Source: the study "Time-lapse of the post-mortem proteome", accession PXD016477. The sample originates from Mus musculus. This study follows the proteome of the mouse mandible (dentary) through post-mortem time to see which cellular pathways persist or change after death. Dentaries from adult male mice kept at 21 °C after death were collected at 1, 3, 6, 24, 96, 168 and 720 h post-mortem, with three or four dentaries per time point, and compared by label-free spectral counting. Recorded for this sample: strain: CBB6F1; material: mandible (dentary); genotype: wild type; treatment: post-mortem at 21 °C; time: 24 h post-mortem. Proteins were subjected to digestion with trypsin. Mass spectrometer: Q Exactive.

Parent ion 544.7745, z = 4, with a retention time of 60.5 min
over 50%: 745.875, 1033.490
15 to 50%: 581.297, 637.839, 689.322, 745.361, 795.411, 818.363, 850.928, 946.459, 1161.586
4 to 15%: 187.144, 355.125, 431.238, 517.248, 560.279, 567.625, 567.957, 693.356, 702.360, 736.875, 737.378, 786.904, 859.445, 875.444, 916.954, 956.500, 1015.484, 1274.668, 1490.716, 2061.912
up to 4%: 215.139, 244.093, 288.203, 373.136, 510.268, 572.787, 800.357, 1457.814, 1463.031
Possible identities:
1. TLEDQVSELKSKEEEQQR (near certain, 99%)
Mods: none
Formula: C89H150N26O37
Share of listed intensity explained: 86%
Stretches of unproven order: T1-L2, Q16-R18
Annotated peaks: 431.238 = y3, 560.279 = y4, 689.322 = y5, 818.363 = y6, 946.459 = y7, 1033.490 = y8, 517.248 = y8 2+, 1161.586 = y9, 581.297 = y9 2+, 1274.668 = y10, 637.839 = y10 2+, 702.360 = y11 2+, 745.875 = y12 2+, 795.411 = y13 2+, 859.445 = y14 2+, 916.954 = y15 2+, 215.139 = b2, 800.357 = y6-H2O, 572.787 = y9-NH3 2+, 693.356 = y11-H2O 2+, 736.875 = y12-H2O 2+, 786.904 = y13-NH3 2+, 850.928 = y14-NH3 2+, 187.144 = a2, 244.093 = internal DQ, 355.125 = internal EDQ-H2O, 373.136 = internal EDQ